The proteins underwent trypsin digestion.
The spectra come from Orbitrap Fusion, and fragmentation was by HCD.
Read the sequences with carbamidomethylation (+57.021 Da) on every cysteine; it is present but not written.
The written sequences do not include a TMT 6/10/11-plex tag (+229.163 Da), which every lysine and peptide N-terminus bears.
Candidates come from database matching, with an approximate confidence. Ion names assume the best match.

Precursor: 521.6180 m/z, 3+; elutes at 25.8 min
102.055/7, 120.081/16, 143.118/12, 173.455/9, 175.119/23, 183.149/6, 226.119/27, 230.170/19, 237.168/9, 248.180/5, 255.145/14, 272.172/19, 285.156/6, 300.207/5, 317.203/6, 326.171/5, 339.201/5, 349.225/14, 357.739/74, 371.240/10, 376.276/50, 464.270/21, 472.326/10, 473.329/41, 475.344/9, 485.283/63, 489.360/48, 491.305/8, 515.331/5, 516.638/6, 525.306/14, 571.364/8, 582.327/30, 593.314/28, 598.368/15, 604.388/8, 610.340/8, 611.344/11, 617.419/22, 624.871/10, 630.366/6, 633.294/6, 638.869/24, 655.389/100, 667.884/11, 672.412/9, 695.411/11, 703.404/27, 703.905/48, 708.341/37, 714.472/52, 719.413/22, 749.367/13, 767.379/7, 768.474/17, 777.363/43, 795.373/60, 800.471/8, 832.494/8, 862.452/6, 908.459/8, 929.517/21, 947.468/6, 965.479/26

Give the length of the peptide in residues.
12 residues in total.

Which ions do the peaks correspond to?
175.12 [y1 +R] | 272.17 [y2 +P] | 371.24 [y3 +V] | 485.28 [y4 +N] | 598.37 [y5 +I] | 655.39 [y6 +G] | 768.47 [y7 +L] | 317.20 [b1 +S] | 464.27 [b2 +F] | 593.31 [b3 +E] | 708.34 [b4 +N(deam)] | 795.37 [b5 +S] | 908.46 [b6 +L] | 965.48 [b7 +G] | 255.15 [y2-NH3] | 777.36 [b5-H2O] | 947.47 [b7-H2O] | 767.38 [a5] | 285.16 [int(GIN)] | 102.06 [immonium E] | 120.08 [immonium F] | 230.17 [whole tag]

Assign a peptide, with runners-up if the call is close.
1) SFEN(deam)SLGINVPR, probability 99%

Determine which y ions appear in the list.
y1, y2, y3, y4, y5, y6 and y7.

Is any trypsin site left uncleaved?
None.

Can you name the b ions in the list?
b1, b2, b3, b4, b5, b6 and b7.